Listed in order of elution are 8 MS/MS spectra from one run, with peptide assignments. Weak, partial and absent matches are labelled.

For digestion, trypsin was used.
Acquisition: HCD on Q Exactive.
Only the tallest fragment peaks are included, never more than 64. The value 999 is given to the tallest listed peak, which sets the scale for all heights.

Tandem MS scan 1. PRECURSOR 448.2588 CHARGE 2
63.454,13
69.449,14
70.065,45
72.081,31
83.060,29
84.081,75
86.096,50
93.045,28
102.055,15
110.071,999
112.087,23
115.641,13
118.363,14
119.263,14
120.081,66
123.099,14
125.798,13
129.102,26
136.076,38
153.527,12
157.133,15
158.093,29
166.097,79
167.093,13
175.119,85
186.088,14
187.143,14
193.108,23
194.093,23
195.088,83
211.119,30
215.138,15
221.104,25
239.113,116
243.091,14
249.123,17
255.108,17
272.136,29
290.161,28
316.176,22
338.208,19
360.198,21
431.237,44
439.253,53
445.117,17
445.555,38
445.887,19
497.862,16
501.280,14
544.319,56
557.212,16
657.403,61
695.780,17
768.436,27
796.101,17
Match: HTLLAANR
Probability correct: 0.99
Also possible: none
Bonds covered: 5 of 7
Assignments: imm. L/I at 86.096, imm. H at 110.071, imm. R-NH3 at 112.087, y(1)-NH3 at 158.093, y(1) at 175.119, AN internal at 186.088, TL-CO internal at 187.143, a(2) at 211.119, TL internal at 215.138, b(2)-H2O at 221.104, b(2) at 239.113, y(2)-NH3 at 272.136, y(3) at 360.198, y(4) at 431.237, precursor-H2O^2 at 439.253, y(5) at 544.319, y(6) at 657.403

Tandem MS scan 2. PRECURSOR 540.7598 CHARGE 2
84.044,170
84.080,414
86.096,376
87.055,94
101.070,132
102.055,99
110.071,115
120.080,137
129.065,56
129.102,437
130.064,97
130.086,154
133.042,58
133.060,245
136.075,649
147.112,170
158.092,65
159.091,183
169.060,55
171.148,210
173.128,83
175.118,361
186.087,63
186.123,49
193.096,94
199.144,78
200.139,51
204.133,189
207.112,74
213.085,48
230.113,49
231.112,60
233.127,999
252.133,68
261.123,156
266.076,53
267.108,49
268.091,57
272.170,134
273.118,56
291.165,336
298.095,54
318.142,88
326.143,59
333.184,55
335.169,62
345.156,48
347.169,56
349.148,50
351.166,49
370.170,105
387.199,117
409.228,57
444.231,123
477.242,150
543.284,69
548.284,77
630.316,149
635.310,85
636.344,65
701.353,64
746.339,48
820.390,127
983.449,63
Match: no confident match

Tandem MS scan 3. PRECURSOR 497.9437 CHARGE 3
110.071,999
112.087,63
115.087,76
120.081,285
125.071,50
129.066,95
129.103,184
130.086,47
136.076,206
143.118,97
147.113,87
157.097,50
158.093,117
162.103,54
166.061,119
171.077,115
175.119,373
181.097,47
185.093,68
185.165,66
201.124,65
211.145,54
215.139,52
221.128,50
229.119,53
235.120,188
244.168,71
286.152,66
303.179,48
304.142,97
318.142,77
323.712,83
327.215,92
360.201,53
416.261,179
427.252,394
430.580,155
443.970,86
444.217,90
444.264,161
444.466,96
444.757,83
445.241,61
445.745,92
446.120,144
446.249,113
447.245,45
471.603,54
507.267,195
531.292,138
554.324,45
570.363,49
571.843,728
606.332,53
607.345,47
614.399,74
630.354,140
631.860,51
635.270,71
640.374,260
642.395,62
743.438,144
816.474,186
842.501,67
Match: DPHGIRPIVFGQR
Probability correct: 0.99
Also possible: none
Bonds covered: 8 of 12
Assignments: imm. H at 110.071, imm. R-NH3 at 112.087, imm. F at 120.081, y(1)-NH3 at 158.093, y(1) at 175.119, a(2) at 185.093, PI internal at 211.145, PH internal at 235.120, y(2)-NH3 at 286.152, y(2) at 303.179, GIR internal at 327.215, y(3) at 360.201, y(11)^3 at 427.252, y(4) at 507.267, y(10)^2 at 571.843, y(5) at 606.332, y(11)-NH3^2 at 631.860, y(11)^2 at 640.374, y(7) at 816.474

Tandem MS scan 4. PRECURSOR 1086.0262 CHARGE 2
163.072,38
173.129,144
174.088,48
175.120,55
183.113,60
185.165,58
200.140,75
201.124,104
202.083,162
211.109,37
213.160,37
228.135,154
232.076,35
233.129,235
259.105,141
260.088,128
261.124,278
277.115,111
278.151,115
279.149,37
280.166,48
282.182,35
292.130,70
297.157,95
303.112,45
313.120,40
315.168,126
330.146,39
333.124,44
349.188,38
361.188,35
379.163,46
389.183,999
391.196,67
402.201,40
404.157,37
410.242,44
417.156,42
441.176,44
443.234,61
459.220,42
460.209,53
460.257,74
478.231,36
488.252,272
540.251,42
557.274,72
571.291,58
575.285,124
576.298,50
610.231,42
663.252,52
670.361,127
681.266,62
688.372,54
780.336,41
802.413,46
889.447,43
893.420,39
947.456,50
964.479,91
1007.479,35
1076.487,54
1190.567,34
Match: unidentified

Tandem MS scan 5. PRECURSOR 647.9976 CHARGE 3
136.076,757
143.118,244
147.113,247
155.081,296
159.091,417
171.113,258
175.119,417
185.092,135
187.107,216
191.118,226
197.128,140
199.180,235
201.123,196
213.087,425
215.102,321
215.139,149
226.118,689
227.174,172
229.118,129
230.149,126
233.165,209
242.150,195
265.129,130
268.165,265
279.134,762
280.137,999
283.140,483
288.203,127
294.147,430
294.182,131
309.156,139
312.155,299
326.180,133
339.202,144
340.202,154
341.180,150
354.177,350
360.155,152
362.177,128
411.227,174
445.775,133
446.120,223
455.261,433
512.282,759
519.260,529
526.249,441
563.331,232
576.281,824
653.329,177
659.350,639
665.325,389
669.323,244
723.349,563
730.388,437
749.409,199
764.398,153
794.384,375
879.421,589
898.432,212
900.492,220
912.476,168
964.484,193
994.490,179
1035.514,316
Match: GPQAPDVVDVGLAFGPQM(+15.99)K
Probability correct: 0.99
Also possible: none
Bonds covered: 14 of 18
Assignments: y(1) at 147.113, b(2) at 155.081, y(2)-CH4SO at 230.149, GLA internal at 242.150, b(3)-H2O at 265.129, b(3) at 283.140, y(2) at 294.147, PDV internal at 312.155, a(4) at 326.180, b(4) at 354.177, y(6)^2 at 362.177, y(4)-CH4SO at 455.261, y(5)-CH4SO at 512.282, y(4) at 519.260, PDVVD internal at 526.249, y(5) at 576.281, y(6)-CH4SO at 659.350, b(7) at 665.325, y(6) at 723.349, y(7)-CH4SO at 730.388, b(8) at 764.398, y(7) at 794.384, b(9) at 879.421, y(9)-CH4SO at 900.492, y(9) at 964.484, b(11) at 1035.514

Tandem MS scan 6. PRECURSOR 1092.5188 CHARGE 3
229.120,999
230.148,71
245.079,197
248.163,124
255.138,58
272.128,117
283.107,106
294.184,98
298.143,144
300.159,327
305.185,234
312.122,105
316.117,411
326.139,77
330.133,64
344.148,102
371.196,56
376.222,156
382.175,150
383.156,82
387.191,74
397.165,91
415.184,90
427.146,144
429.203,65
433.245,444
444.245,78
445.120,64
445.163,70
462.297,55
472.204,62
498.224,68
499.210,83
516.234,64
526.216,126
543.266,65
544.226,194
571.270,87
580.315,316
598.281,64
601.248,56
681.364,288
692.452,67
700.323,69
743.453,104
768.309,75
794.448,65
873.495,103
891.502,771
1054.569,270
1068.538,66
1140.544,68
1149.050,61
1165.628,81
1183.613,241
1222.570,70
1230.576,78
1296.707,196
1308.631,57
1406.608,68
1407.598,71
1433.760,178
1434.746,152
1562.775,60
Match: unknown

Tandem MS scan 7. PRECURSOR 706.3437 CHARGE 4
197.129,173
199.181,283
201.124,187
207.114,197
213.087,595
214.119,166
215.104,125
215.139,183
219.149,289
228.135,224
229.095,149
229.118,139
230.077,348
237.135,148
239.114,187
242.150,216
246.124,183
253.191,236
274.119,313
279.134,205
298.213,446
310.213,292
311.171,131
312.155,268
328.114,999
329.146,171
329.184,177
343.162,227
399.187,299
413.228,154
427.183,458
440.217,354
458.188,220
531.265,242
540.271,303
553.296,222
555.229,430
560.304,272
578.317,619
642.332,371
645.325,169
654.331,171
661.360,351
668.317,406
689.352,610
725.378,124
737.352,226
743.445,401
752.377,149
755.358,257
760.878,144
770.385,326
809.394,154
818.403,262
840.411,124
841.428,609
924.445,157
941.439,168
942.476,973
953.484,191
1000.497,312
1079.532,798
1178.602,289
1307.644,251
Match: none found

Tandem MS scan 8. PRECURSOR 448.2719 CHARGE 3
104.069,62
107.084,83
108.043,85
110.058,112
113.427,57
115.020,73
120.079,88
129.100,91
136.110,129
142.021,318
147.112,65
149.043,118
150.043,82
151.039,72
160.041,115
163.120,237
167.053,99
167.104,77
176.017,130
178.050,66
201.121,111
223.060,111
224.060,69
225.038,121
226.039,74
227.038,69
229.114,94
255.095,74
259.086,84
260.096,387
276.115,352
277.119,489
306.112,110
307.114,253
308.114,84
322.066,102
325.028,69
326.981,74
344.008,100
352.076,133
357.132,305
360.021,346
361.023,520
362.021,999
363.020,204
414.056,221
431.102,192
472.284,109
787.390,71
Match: none found